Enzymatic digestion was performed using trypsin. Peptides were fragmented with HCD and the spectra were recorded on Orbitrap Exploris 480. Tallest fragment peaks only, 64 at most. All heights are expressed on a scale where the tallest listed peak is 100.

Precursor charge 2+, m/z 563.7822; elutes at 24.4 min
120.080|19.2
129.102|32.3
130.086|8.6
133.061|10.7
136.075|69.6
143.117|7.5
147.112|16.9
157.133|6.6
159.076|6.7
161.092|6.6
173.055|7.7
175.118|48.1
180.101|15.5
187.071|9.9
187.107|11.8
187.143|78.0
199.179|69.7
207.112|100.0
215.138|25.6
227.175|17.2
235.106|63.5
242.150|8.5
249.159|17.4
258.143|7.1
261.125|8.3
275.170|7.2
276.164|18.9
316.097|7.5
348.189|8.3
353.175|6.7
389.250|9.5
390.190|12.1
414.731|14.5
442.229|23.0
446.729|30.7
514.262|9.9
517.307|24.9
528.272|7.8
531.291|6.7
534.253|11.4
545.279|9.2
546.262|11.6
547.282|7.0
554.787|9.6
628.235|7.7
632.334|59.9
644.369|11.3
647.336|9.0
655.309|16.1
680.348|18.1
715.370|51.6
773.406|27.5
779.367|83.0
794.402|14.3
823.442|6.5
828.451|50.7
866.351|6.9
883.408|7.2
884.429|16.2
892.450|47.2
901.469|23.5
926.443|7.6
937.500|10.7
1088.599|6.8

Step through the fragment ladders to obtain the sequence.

Precursor m/z 563.7822, charge 2+, neutral mass 1125.550 Da.

y ladder, starting at 19.018 for water plus a proton, read from the C-terminus:
y1 175.118: +156.100 = R
y2 276.164: +101.046 = T
y3 389.250: +113.086 = L/I
y4 517.307: +128.057 = Q
y5 632.334: +115.027 = D
y6 779.367: +147.033 = M(+15.99)
y7 892.450: +113.083 = L/I
Gap from the last y ion to MH+: 234.11 = a gap consistent with A + Y, or F + S, or H + P

With a proton (1.007) as the starting point, the b ladder from the N-terminus reads:
b2 235.106: +234.099 = a gap consistent with A + Y, or F + S, or H + P
b3 348.189: +113.083 = L/I

Putting the steps together: [234.099 Da]LM[+15.9949]DQLTR. This is not a full sequence. L = Leu or Ile.

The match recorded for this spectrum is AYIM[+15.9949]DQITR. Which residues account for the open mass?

AY weighs 234.100, for the gap of 234.099.
The whole peptide comes to 1125.549 Da, against 1125.550 measured.

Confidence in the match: 0.99
Peak identities: 136.08 is imm(Y); 175.12 is y1; 187.14 is IT-CO internal; 207.11 is a2; 215.14 is IT internal; 235.11 is b2; 242.15 is QI internal; 261.13 is IM[+15.9949] internal; 276.16 is y2; 348.19 is b3; 389.25 is y3; 390.19 is y6^2; 414.73 is y7-CH4SO^2; 446.73 is y7^2; 517.31 is y4; 632.33 is y5; 715.37 is y6-CH4SO; 779.37 is y6; 828.45 is y7-CH4SO; 892.45 is y7